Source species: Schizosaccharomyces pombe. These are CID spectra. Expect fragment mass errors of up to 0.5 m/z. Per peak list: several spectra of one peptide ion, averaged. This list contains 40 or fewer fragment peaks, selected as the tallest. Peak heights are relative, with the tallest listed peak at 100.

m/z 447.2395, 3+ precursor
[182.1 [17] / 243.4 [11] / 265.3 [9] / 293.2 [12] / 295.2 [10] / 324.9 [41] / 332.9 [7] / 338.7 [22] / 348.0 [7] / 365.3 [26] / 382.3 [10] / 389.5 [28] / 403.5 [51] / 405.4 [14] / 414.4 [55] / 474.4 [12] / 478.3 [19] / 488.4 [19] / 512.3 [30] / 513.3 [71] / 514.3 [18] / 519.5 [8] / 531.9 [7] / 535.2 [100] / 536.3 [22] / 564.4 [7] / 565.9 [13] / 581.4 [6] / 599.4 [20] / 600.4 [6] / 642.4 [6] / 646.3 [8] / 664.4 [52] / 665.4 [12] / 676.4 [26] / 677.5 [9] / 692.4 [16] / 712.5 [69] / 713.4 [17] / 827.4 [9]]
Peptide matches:
* IRSGVYEGISMK | 99%
Modifications: none | Calculated monoisotopic mass: 1338.6966 Da | Protein's organism: Schizosaccharomyces pombe
Annotation: 332.9 [y6(2+)], 338.7 [b6(2+)], 365.3 [y3], 403.5 [b7(2+)], 405.4 [y7-18(2+)], 414.4 [y7(2+)], 478.3 [y4], 488.4 [b9(2+)], 513.3 [b5], 514.3 [b5 isotope], 531.9 [b10(2+)], 535.2 [y5], 536.3 [y5 isotope], 646.3 [y6-18], 664.4 [y6], 665.4 [y6 isotope], 676.4 [b6], 677.5 [b6 isotope], 827.4 [y7]